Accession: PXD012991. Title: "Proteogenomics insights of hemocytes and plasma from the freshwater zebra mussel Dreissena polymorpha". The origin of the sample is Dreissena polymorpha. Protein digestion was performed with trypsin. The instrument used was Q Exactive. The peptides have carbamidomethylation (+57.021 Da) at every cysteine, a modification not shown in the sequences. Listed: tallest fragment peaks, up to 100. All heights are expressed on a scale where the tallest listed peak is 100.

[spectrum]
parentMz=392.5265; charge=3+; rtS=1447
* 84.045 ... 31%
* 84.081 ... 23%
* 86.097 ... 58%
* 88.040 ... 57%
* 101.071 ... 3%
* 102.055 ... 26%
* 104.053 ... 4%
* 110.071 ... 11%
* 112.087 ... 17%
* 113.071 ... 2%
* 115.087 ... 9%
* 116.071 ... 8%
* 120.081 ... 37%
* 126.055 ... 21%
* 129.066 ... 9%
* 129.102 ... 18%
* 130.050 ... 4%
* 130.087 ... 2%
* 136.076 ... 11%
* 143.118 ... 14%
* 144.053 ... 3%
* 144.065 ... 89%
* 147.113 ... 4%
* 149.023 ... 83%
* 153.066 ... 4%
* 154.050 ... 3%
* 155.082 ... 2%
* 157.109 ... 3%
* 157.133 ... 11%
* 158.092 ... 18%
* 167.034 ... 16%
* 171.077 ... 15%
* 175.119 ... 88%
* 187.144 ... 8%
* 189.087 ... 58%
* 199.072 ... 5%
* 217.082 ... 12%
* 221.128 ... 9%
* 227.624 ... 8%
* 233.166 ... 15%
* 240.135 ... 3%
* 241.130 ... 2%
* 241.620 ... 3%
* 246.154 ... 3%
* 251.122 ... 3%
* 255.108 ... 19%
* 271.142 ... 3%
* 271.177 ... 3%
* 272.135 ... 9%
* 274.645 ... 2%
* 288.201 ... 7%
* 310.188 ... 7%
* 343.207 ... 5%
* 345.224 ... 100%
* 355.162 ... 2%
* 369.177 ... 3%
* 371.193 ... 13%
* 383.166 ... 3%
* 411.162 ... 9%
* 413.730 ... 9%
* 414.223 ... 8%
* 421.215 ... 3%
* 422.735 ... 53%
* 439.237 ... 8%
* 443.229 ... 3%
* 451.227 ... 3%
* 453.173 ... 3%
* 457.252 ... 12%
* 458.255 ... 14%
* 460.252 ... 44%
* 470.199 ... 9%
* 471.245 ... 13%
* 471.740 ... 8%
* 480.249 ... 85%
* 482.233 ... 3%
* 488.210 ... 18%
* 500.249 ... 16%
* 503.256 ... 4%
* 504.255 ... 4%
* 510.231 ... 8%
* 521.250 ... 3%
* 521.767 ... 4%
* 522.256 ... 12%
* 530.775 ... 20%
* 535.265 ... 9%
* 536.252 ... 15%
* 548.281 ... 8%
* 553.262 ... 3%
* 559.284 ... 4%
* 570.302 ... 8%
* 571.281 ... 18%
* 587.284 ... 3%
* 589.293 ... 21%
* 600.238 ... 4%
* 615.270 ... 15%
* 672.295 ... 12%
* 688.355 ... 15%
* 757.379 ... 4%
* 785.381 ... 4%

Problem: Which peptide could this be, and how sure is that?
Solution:
#1 DTDRVEDGIR (secure)

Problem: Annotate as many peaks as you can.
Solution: 84.045 (imm(E-18)) | 86.097 (imm(L/I)) | 88.040 (a1) | 102.055 (imm(E)) | 112.087 (imm(R-17)) | 157.109 (y1-18) | 158.092 (y1-17) | 175.119 (y1) | 189.087 (a2) | 199.072 (b2-18) | 217.082 (b2) | 271.177 (y2-17) | 272.135 (DR internal) | 288.201 (y2) | 345.224 (y3) | 413.730 (y7-18^2) | 414.223 (y7-17^2) | 422.735 (y7^2) | 443.229 (y4-17) | 460.252 (y4) | 470.199 (b4-18) | 471.245 (y8-18^2) | 471.740 (y8-17^2) | 480.249 (y8^2) | 488.210 (b4) | 500.249 (DRVE internal) | 521.767 (y9-18^2) | 522.256 (y9-17^2) | 530.775 (y9^2) | 559.284 (a5) | 571.281 (y5-18) | 587.284 (b5) | 589.293 (y5) | 688.355 (y6)